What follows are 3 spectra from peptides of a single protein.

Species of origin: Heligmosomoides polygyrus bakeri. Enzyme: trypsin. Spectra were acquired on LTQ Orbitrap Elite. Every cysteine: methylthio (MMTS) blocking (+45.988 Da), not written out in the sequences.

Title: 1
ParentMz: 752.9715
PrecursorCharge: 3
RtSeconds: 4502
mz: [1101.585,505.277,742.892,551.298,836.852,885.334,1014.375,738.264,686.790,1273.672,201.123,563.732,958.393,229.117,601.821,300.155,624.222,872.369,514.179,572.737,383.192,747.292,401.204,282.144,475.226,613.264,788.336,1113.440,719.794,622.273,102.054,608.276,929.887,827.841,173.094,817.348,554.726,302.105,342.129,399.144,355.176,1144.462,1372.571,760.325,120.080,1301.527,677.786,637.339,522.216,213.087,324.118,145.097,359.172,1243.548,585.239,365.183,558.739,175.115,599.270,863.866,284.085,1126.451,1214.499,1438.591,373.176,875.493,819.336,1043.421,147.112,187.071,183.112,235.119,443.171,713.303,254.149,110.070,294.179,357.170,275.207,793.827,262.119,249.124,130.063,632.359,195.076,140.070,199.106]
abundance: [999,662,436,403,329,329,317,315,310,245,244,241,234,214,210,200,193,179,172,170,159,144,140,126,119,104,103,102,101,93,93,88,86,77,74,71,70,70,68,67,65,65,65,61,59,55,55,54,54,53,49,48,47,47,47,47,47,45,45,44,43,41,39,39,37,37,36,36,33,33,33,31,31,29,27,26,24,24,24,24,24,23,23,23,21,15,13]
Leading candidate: (pyro)-QTEGDAPHHSTVEFNCGNER (confident)
Marked peaks: 836.852 (y14^2+), 885.334 (y7), 1014.375 (y8), 738.264 (y6), 686.790 (b13^2+), 201.123 (TV internal), 563.732 (b11-H2O^2+), 958.393 (y17^2+), 229.117 (VE internal), 624.222 (y5), 872.369 (y15^2+), 514.179 (b5), 572.737 (b11^2+), 747.292 (precursor-NH3^3+), 475.226 (y4), 613.264 (b12-H2O^2+), 788.336 (y13^2+), 1113.440 (y9), 719.794 (y12^2+), 622.273 (b12^2+), 102.054 (immonium E), 929.887 (y16^2+), 827.841 (y14-H2O^2+), 817.348 (b15^2+), 342.129 (b3), 399.144 (b4), 1144.462 (b11), 1372.571 (b13), 760.325 (b14^2+), 120.080 (immonium F), 1301.527 (y11), 677.786 (b13-H2O^2+), 522.216 (b10^2+), 213.087 (b2), 324.118 (b3-H2O), 1243.548 (b12), 863.866 (y15-NH3^2+), 1126.451 (b11-H2O), 1214.499 (y10), 1438.591 (y12), 819.336 (b8), 1043.421 (b10), 187.071 (EG internal), 183.112 (TV-H2O internal), 235.119 (PH internal), 443.171 (y7^2+), 110.070 (immonium H), 262.119 (FN internal), 195.076 (b2-H2O)

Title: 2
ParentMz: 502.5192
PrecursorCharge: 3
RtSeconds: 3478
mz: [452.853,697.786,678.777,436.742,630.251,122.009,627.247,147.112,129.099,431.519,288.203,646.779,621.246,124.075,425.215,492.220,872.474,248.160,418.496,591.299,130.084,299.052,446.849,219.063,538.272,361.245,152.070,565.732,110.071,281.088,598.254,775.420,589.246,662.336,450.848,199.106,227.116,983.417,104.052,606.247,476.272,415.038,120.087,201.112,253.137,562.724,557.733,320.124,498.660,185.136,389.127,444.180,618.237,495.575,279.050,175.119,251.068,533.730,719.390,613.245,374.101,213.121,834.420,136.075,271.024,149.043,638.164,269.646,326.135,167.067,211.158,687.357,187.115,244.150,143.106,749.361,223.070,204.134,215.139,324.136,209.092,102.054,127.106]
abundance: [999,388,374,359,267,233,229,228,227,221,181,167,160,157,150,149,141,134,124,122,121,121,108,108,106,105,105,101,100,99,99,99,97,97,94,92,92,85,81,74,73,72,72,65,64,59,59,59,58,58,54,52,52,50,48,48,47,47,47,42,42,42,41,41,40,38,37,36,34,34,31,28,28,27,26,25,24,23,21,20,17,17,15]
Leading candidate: CPEM(ox)CDKDDLTK (confident)
Marked peaks: 452.853 (y11^3+), 678.777 (y11^2+), 630.251 (y10^2+), 122.009 (a1), 147.112 (y1), 646.779 (y11-CH4SO^2+), 621.246 (y10-H2O^2+), 248.160 (y2), 591.299 (y5), 130.084 (y1-NH3), 219.063 (a2), 361.245 (y3), 565.732 (y9^2+), 598.254 (y10-CH4SO^2+), 983.417 (y8), 104.052 (immonium M), 476.272 (y4), 533.730 (y9-CH4SO^2+), 719.390 (y6), 834.420 (y7), 638.164 (PEM(ox)CD internal), 102.054 (immonium E)

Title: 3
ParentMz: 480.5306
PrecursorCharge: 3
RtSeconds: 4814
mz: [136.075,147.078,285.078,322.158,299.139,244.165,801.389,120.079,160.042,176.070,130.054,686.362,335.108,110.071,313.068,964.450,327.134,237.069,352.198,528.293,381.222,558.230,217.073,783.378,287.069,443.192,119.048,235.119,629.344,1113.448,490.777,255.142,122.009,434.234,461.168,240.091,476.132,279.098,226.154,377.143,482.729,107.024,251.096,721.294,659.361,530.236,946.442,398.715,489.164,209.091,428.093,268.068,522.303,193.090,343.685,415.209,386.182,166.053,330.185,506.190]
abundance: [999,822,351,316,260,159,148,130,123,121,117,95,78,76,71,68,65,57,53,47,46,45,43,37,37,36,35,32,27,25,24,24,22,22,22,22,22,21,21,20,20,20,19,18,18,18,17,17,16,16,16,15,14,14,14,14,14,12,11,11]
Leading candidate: YYCYDGTFHPK (confident)
Marked peaks: 136.075 (immonium Y), 322.158 (y8^3+), 299.139 (a2), 244.165 (y2), 801.389 (y7), 120.079 (immonium F), 686.362 (y6), 110.071 (immonium H), 313.068 (YC internal), 964.450 (y8), 327.134 (b2), 528.293 (y4), 381.222 (y3), 783.378 (y7-H2O), 235.119 (HP internal), 629.344 (y5), 1113.448 (y9), 476.132 (b3), 279.098 (YD internal), 226.154 (y2-H2O), 482.729 (y8^2+), 946.442 (y8-H2O), 428.093 (CYD internal), 343.685 (y6^2+), 386.182 (TFH internal)

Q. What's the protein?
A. Sushi domain-containing protein (HPBE_LOCUS4422, A0A183FDR1).

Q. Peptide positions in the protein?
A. QTEGDAPHHSTVEFNCGNER (15-34), YYCYDGTFHPK (37-47), CPEMCDKDDLTK (145-156).

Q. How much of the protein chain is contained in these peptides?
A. Of 194 residues, they cover 43 (22%).